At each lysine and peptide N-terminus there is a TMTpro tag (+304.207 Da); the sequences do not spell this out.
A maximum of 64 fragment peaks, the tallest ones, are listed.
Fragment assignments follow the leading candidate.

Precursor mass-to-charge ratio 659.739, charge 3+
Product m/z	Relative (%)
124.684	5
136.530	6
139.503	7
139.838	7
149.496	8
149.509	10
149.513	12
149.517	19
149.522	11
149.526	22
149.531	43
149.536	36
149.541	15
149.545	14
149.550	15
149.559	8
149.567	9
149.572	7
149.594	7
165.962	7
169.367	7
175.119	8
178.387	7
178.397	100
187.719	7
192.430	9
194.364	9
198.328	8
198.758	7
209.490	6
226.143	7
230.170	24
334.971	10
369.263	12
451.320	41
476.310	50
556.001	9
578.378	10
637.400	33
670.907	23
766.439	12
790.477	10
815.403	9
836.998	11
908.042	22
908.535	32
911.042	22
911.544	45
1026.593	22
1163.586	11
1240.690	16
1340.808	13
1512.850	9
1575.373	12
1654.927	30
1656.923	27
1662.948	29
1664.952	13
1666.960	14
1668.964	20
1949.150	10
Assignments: 451.320 (y1 +K); 637.400 (y2 +W); 766.439 (y3 +E); 1026.593 (y5 +FL); 1240.690 (y7 +VD); 369.263 (b1²⁺ +K); 476.310 (b3²⁺ +VD); 1340.808 (b6 +FLE); 670.907 (b6²⁺)
Peptide call: KVDFLEWK
P(correct): 0.95
Other contenders: n/a
Modified residues: only the fixed ones
Elemental formula: C76[13C]21H152N14[15N]6O22
Calculated monoisotopic mass: 1976.1917 Da
Backbone bonds with an ion: 5 of 7
Species: Saccharomyces cerevisiae

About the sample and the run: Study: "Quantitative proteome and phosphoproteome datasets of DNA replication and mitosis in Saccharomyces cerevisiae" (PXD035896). This one is from Saccharomyces cerevisiae. Recorded for this sample: strain: W303; material: cells; genotype: wild type; medium: YEPD (yeast extract, peptone, glucose); method: TMT isobaric labelling. Digestion enzyme: trypsin. Fragmentation = HCD.